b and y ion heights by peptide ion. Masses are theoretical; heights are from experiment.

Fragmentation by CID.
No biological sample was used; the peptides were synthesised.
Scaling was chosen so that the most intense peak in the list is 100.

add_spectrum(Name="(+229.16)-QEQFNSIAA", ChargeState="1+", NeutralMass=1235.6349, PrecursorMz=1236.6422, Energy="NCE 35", mzs=[1076.557,1147.594,963.473,876.441,762.398,615.330,487.271,358.229], intensities=[100.0,95.0,53.0,34.0,19.0,16.0,10.0,3.0], label=["b7","b8","b6","b5","b4","b3","b2","b1"])

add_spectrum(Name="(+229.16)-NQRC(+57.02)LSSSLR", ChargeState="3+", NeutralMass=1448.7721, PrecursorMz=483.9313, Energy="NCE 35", mzs=[581.795,638.337,462.267,549.299,175.119,314.690,662.383,538.279,822.414,472.272,344.213,394.705,451.247,489.761,375.235,494.763,553.790,411.711,628.373,288.203], intensities=[100.0,91.7,62.5,52.1,31.2,31.2,25.0,18.8,18.8,14.6,10.4,10.4,10.4,10.4,8.3,8.3,8.3,4.2,4.2,2.1], label=["b8²⁺","b9²⁺","y4","y5","y1","b3²⁺","y6","b7²⁺","y7","b2","b1","b4²⁺","b5²⁺","y8²⁺","y3","b6²⁺","y9²⁺","y7²⁺","b3","y2"])

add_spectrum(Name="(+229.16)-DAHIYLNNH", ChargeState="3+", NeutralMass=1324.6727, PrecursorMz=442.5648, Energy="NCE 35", mzs=[277.150,553.293,491.249,660.310,345.197,585.809,415.224,497.247,333.692,387.201,416.234,528.787,471.766,773.394,249.127,384.163,156.077,666.377,270.120,330.659,135.563,829.441], intensities=[100.0,91.0,73.0,68.0,54.0,52.0,43.0,36.0,35.0,34.0,24.0,17.0,15.0,15.0,11.0,11.0,9.0,5.0,3.0,3.0,2.0,2.0], label=["b3²⁺","b3","y8²⁺","y5","b1","b8²⁺","b5²⁺","y4","b4²⁺","y6²⁺","b2","b7²⁺","b6²⁺","y6","y4²⁺","y3","y1","b4","y2","y5²⁺","y2²⁺","b5"])

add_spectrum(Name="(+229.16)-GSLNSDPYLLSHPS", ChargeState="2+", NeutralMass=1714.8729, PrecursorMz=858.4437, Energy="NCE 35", mzs=[803.410,913.478,1376.726,805.922,1289.694,757.396,1063.526,1176.610,688.383,427.194,1513.785,340.162,374.224,487.308,540.278,601.351,653.362,514.756,671.836,816.425,900.462,1115.537], intensities=[100.0,40.0,29.0,27.0,26.0,23.0,21.0,18.0,7.0,4.0,4.0,3.0,3.0,3.0,3.0,3.0,3.0,2.0,2.0,2.0,2.0,2.0], label=["b6","y8","b11","b13²⁺","b10","b12²⁺","b8","b9","b5","y4","b12","y3","b2","b3","y5","b4","y6","y9²⁺","y12²⁺","y7","b7","y10"])

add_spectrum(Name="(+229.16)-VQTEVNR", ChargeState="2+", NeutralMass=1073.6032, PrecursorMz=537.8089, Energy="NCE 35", mzs=[687.387,388.230,900.499,786.456,746.379,329.239,457.297,175.119,618.321,558.345,517.273,289.162,309.664,373.693], intensities=[100.0,55.0,46.0,44.0,42.0,29.0,22.0,19.0,16.0,13.0,11.0,3.0,1.0,1.0], label=["b4","y3","b6","b5","y6","b1","b2","y1","y5","b3","y4","y2","y5²⁺","y6²⁺"])

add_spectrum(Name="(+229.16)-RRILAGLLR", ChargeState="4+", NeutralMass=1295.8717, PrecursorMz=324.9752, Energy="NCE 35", mzs=[288.203,271.690,448.803,505.345,401.287,458.309,299.538,175.119,256.852,219.157,181.462,337.233,374.927,384.774,280.531,529.346,328.232,201.147,386.271,420.292,144.605,229.658,561.887,642.430,265.176,456.311], intensities=[100.0,48.8,40.2,34.2,30.5,29.3,28.1,23.2,18.3,15.9,11.0,11.0,11.0,11.0,9.8,8.5,6.1,4.9,3.7,3.7,2.4,2.4,2.4,2.4,1.2,1.2], label=["y2","b2²⁺","b6²⁺","b7²⁺","y3","y4","b6³⁺","y1","b4³⁺","b3³⁺","b2³⁺","b7³⁺","b8³⁺","b4²⁺","b5³⁺","y5","b3²⁺","y3²⁺","b1","b5²⁺","y2²⁺","y4²⁺","b8²⁺","y6","y5²⁺","y8²⁺"])

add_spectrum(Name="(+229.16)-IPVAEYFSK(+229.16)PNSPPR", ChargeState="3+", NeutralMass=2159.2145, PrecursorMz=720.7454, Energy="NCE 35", mzs=[909.491,343.254,667.352,711.391,747.442,896.506,739.455,811.430,369.224,556.325,902.518,629.859,775.912,852.990,993.559,1111.642,456.257,610.413,860.965], intensities=[100.0,16.0,10.0,6.0,6.0,6.0,5.0,4.0,3.0,3.0,3.0,2.0,2.0,2.0,2.0,2.0,1.0,1.0,1.0], label=["y14²⁺","b1","y6","y10²⁺","b9²⁺","b12²⁺","b5","y12²⁺","y3","y8²⁺","b6","y9²⁺","y11²⁺","b11²⁺","b14²⁺","y8","y4","b4","y13²⁺"])

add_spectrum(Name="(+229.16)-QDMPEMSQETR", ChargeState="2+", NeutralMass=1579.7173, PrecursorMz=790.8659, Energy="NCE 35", mzs=[473.256,1108.476,977.436,604.296,751.340,830.392,1305.565,1223.503,358.229,961.432,276.167,1176.523,620.300,1048.464,1406.613,376.174,533.268,701.349,880.383,489.221], intensities=[100.0,88.0,48.0,40.0,31.0,29.0,28.0,19.0,16.0,16.0,14.0,7.0,6.0,6.0,6.0,3.0,3.0,3.0,2.0,1.0], label=["b2","y9","y8","b3","y6","b5","b9","y10","b1","b6","y2","b8","y5","b7","b10","y6²⁺","y4","b4","y7","y8²⁺"])

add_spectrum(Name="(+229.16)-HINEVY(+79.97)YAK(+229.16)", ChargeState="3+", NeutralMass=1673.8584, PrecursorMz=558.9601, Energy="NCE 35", mzs=[533.252,610.376,853.406,614.784,447.313,376.276,411.737,362.203,650.302,476.741,723.399,822.467,297.682,480.313,594.356,541.262,367.229,598.284,1065.497,305.692,427.207,952.474], intensities=[100.0,52.0,43.0,42.0,41.0,40.0,36.0,32.0,21.0,18.0,14.0,8.0,7.0,7.0,6.0,4.0,3.0,3.0,3.0,2.0,2.0,1.0], label=["b6²⁺","y3","y4","b7²⁺","y2","y1","b5²⁺","b4²⁺","b8²⁺","y5²⁺","b4","b5","b3²⁺","b2","b3","y6²⁺","b1","y7²⁺","b6","y3²⁺","y4²⁺","y5"])

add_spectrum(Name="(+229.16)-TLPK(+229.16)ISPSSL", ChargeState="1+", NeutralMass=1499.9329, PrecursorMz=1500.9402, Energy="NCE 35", mzs=[1057.646,1011.697,1098.729,898.613,1170.729,1369.846,1282.813,444.302,960.593,1195.781], intensities=[100.0,60.0,51.0,48.0,26.0,15.0,9.0,2.0,2.0,1.0], label=["y8","b5","b6","b4","y9","b9","b8","b2","y7","b7"])

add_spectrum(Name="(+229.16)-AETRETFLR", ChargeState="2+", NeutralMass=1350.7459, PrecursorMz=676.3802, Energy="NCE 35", mzs=[430.250,536.319,1177.641,589.324,461.759,922.510,816.441,665.362,301.207,687.399,435.271,532.782,531.298,1064.557,344.203,459.248,1051.553,288.203,526.280,917.489,821.463], intensities=[100.0,100.0,95.9,83.7,77.5,71.4,59.2,28.6,20.4,18.4,16.3,16.3,14.3,12.2,8.2,8.2,8.2,6.1,6.1,6.1,4.1], label=["b2","y4","b8","b8²⁺","y7²⁺","y7","b5","y5","b1","b4","y3","b7²⁺","b3","b7","b4²⁺","b6²⁺","y8","y2","y8²⁺","b6","y6"])

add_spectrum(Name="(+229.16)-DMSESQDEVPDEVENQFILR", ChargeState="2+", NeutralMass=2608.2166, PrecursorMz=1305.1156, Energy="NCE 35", mzs=[1359.690,1250.541,1022.430,1151.472,1147.611,1587.801,1462.620,1458.759,692.312,790.457,1018.568,907.403,1917.919,919.500,1702.828,779.344,1591.663,476.238,563.270,1262.638,1819.774,1690.732,548.355,676.414,1830.887,1347.594,1933.817], intensities=[100.0,66.0,60.0,56.0,44.0,29.0,22.0,20.0,14.0,14.0,12.0,9.0,9.0,7.0,7.0,6.0,5.0,4.0,4.0,4.0,4.0,3.0,2.0,2.0,2.0,1.0,1.0], label=["y11","b9","b7","b8","y9","y13","b11","y12","b4","y6","y8","b6","y16","y7","y14","b5","b12","b2","b3","y10","b14","b13","y4","y5","y15","b10","b15"])